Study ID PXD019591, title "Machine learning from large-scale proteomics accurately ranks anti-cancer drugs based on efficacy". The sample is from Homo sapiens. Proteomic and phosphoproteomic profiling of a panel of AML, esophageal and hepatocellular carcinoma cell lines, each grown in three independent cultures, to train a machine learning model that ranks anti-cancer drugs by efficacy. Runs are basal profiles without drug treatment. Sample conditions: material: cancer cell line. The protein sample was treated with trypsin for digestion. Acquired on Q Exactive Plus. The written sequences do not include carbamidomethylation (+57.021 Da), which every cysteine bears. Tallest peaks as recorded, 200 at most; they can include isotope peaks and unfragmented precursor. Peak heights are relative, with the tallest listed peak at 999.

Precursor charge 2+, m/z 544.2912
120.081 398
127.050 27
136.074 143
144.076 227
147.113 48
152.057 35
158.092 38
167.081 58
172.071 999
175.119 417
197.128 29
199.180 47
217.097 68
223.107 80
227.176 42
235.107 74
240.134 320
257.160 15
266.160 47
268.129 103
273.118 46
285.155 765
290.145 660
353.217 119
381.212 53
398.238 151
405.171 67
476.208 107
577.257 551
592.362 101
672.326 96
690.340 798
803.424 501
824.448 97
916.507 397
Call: (+43.01)-QLLLTADDR
Match confidence: 0.85
Mods: carbamylation on the N-terminus
Monoisotopic mass: 1086.5669 Da
Species: Homo sapiens
What each peak is: 144.076 is a1+ | 158.092 is y1-NH3+ | 172.071 is b1+ | 175.119 is y1+ | 199.180 is int(LL-CO) | 227.176 is int(LL) | 257.160 is a2+ | 268.129 is b2-NH3+ | 273.118 is y2-NH3+ | 285.155 is b2+ | 290.145 is y2+ | 381.212 is b3-NH3+ | 398.238 is b3+ | 405.171 is y3+ | 476.208 is y4+ | 577.257 is y5+ | 672.326 is y6-H2O+ | 690.340 is y6+ | 803.424 is y7+ | 916.507 is y8+